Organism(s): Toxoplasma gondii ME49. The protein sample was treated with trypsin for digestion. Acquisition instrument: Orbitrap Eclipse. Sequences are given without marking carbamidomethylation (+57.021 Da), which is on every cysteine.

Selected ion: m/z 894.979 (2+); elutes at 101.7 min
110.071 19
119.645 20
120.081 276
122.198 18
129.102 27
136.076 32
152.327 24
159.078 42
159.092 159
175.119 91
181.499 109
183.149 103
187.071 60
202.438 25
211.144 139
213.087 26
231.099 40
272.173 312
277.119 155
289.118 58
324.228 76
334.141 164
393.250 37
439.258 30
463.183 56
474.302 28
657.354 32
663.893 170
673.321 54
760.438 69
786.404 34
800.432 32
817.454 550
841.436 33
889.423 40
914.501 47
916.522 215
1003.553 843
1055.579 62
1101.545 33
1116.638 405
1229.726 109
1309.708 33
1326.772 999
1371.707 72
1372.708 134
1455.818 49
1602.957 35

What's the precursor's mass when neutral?
1787.943 Da, i.e. (m/z − 1.00728) × 2.

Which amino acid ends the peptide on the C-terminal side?
The residue is arginine (R).

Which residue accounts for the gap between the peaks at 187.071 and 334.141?
The residue mass of phenylalanine (F) is 147.068, which matches the gap of 147.070.

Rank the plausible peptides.
1. DAFEPLLSVGNATSLVR [high, 99%]

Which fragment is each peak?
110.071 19 ?
119.645 20 ?
120.081 276 imm. F
122.198 18 ?
129.102 27 ?
136.076 32 ?
152.327 24 ?
159.078 42 a2
159.092 159 ?
175.119 91 y1
181.499 109 ?
183.149 103 int(PL-CO)
187.071 60 b2
202.438 25 ?
211.144 139 int(PL)
213.087 26 ?
231.099 40 ?
272.173 312 ?
277.119 155 int(FE)
289.118 58 ?
324.228 76 int(PLL)
334.141 164 b3
393.250 37 ?
439.258 30 ?
463.183 56 b4
474.302 28 y4
657.354 32 ?
663.893 170 y13 2+
673.321 54 b6
760.438 69 y7
786.404 34 b7
800.432 32 y8-NH3
817.454 550 y8
841.436 33 ?
889.423 40 ?
914.501 47 ?
916.522 215 y9
1003.553 843 y10
1055.579 62 ?
1101.545 33 ?
1116.638 405 y11
1229.726 109 y12
1309.708 33 ?
1326.772 999 y13
1371.707 72 ?
1372.708 134 ?
1455.818 49 y14
1602.957 35 ?

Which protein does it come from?
E3 ubiquitin-protein ligase listerin (TGME49_264860, S8EWF0), residues 494 to 510.